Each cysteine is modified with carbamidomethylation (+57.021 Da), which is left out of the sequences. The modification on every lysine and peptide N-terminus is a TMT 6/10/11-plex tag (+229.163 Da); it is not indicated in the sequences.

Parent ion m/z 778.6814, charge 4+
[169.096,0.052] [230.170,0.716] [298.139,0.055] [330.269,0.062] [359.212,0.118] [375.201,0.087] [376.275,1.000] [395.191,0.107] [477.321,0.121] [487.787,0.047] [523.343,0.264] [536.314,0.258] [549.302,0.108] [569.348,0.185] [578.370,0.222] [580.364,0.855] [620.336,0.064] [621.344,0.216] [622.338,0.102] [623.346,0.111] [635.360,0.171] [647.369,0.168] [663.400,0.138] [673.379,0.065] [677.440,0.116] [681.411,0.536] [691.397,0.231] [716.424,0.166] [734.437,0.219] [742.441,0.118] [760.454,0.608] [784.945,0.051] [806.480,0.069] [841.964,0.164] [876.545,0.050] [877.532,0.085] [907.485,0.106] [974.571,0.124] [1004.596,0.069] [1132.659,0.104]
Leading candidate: EPLPPIQQHIWNMLNPPAEVTTK
Chance of being right: 99%
Lower-ranked matches: none found
Mods: only the fixed ones
Formula: C137[13C]8H229N33[15N]2O38S
Bonds covered: 16 of 22
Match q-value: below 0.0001
Protein match: X-ray repair cross-complementing protein 5 (XRCC5, P13010)
Precursor neutral mass: 3110.696 Da
Fragment ions: 230.170 -> tag ion, 298.139 -> PAE internal, 359.212 -> b1, 376.275 -> y1, 395.191 -> PPAE internal, 477.321 -> y2, 487.787 -> y7++, 536.314 -> y8++, 569.348 -> b3, 578.370 -> y3, 635.360 -> b9++, 677.440 -> y4, 784.945 -> b11++, 806.480 -> y5, 841.964 -> b12++, 876.545 -> b6, 907.485 -> b13++, 974.571 -> y7, 1004.596 -> b7, 1132.659 -> b8

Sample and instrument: Sample: Homo sapiens. Experimental condition: strain: SaOS-2; material: osteosarcoma cells; tmt mix: MST4 overexpression and empty vector control, three replicates each. Protein cleavage by trypsin. Mass spectrometer: Orbitrap Fusion. Fragmentation method: HCD.